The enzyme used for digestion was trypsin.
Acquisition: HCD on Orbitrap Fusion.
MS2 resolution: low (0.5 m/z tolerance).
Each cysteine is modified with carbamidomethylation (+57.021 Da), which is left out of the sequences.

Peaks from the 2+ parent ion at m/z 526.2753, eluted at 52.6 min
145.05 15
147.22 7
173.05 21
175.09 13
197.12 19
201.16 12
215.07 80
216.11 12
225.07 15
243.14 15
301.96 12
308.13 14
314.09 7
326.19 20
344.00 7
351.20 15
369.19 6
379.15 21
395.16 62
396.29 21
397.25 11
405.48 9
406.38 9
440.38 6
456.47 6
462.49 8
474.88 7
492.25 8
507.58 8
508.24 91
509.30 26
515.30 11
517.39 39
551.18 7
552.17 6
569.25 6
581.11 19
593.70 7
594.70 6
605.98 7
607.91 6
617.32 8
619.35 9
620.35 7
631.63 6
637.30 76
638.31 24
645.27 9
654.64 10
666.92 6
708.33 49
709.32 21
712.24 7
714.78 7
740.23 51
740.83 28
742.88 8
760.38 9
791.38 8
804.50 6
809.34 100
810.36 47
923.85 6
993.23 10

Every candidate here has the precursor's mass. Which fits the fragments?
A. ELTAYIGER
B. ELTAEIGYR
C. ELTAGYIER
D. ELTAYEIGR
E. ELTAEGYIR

B
The b and y ions that match come to 7 for A, 10 for B, 7 for C, 7 for D and 8 for E.

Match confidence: 0.99
Fragment assignments: y1+ = 175.09; a2+ = 215.07; b2-H2O+ = 225.07; b2+ = 243.14; b3-H2O+ = 326.19; y3+ = 395.16; y3+ iso1 = 396.29; y4+ = 508.24; y4+ iso1 = 509.30; parent-H2O++ = 517.39; y5+ = 637.30; y5+ iso1 = 638.31; y6+ = 708.33; y6+ iso1 = 709.32; y7-H2O+ = 791.38; y7+ = 809.34; y7+ iso1 = 810.36